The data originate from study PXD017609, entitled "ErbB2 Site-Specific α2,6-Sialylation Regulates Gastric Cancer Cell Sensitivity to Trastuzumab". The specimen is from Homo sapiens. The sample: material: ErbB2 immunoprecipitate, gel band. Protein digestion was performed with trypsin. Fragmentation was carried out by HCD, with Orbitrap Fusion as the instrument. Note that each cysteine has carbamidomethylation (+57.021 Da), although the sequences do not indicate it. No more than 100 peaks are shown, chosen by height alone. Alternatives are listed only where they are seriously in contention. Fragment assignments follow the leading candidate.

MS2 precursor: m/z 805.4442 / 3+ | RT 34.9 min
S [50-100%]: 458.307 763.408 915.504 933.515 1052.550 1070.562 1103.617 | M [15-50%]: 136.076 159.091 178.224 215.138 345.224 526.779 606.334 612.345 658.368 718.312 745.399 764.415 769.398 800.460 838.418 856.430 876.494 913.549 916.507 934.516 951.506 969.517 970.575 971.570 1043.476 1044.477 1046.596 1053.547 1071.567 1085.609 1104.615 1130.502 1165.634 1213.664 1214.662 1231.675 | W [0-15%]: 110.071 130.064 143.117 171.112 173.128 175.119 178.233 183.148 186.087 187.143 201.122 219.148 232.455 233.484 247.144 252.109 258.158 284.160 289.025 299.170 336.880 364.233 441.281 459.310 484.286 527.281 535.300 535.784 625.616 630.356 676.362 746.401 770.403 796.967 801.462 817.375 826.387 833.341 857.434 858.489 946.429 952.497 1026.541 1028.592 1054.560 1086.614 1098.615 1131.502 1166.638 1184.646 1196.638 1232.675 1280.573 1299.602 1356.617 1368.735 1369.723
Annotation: 175.119 [y1 +R] | 345.224 [y3 +GL] | 458.307 [y4 +L] | 763.408 [y6 +SW[+31.9898]] | 876.494 [y7 +I] | 933.515 [y8 +G] | 1046.596 [y9 +L] | 1103.617 [y10 +G] | 1231.675 [y11 +Q] | 364.233 [b3 +ILH] | 535.300 [b5 +NG] | 606.334 [b6 +A] | 769.398 [b7 +Y] | 856.430 [b8 +S] | 969.517 [b9 +L] | 1070.562 [b10 +T] | 535.784 [b10(2+)] | 1368.735 [b13 +LQG] | 441.281 [y4-NH3] | 745.399 [y6-H2O] | 858.489 [y7-H2O] | 915.504 [y8-H2O] | 1028.592 [y9-H2O] | 1085.609 [y10-H2O] | 1213.664 [y11-H2O] | 838.418 [b8-H2O] | 951.506 [b9-H2O] | 1052.550 [b10-H2O] | 526.779 [b10-H2O(2+)] | 1165.634 [b11-H2O] | 1026.541 [b19-H2O(2+)] | 143.117 [GL-CO internal] | 171.112 [GL internal] | 173.128 [SL-CO internal] | 186.087 [QG internal] | 187.143 [LT-CO internal] | 201.122 [SL internal] | 215.138 [LT internal] | 252.109 [HN internal] | 299.170 [LQG internal] | 110.071 [imm H] | 136.076 [imm Y] | 159.091 [imm W] | 459.310 [y4+i] | 527.281 [b10-H2O(2+)+i] | 746.401 [y6-H2O+i] | 764.415 [y6+i] | 770.403 [b7+i] | 857.434 [b8+i] | 916.507 [y8-H2O+i] | 934.516 [y8+i] | 1053.547 [b10-H2O+i] | 1071.567 [b10+i] | 1086.614 [y10-H2O+i] | 1104.615 [y10+i] | 1166.638 [b11-H2O+i] | 1214.662 [y11-H2O+i] | 1232.675 [y11+i]
Ranked matches:
- ILHNGAYSLTLQGLGISW[+31.9898]LGLR [high]
Modified residues: dioxidation on W18; Elemental formula: C110H176N30O31; Explained intensity: 71%; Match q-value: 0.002; Protein match: Receptor tyrosine-protein kinase erbB-2 (ERBB2, P04626); Position in protein: 435-456; Residues the ladder does not order: I1-H3, N4-G5, S17-W18, G20-L21